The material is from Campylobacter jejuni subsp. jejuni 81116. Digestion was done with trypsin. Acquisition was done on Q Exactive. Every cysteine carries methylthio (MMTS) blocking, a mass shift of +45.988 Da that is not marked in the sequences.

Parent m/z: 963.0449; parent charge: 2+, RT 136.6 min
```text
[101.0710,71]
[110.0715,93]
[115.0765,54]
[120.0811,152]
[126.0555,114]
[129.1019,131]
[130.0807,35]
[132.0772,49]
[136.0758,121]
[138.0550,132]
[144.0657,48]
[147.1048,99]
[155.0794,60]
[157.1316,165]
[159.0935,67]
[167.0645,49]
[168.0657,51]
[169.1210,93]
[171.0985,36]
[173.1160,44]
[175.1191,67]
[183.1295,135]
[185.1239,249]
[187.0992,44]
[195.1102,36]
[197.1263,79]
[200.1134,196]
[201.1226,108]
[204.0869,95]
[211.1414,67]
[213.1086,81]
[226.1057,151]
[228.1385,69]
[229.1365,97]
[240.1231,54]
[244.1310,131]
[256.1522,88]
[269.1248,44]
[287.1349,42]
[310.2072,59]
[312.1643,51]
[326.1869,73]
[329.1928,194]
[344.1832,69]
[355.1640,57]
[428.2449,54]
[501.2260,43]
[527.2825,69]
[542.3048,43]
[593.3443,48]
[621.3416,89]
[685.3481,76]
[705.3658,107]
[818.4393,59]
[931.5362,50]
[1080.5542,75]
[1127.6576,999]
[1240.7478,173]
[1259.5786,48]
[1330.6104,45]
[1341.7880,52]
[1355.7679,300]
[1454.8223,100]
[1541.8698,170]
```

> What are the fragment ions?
[(101.0710, "immonium Q"), (136.0758, "immonium Y"), (157.1316, "a2"), (175.1191, "y1"), (197.1263, "int PV"), (269.1248, "int AQS-H2O"), (287.1349, "int AQS"), (312.1643, "y3-NH3"), (329.1928, "y3"), (542.3048, "y5"), (685.3481, "b7"), (705.3658, "y6"), (931.5362, "y8"), (1127.6576, "y10"), (1240.7478, "y11"), (1355.7679, "y12"), (1541.8698, "y14")]

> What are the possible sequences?
AIAQSVDIPVLLYNVPGR (confidence 0.99)

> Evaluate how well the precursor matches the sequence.
The expected m/z is 963.0464, making the error -1.5 ppm.

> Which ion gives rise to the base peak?
The peak at m/z 1127.6576 comes from y10, that is, the last 10 residues (PVLLYNVPGR), charge 1+.

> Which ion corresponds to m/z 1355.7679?
The peak at m/z 1355.7679 is y12: the last 12 residues (DIPVLLYNVPGR), charge 1+.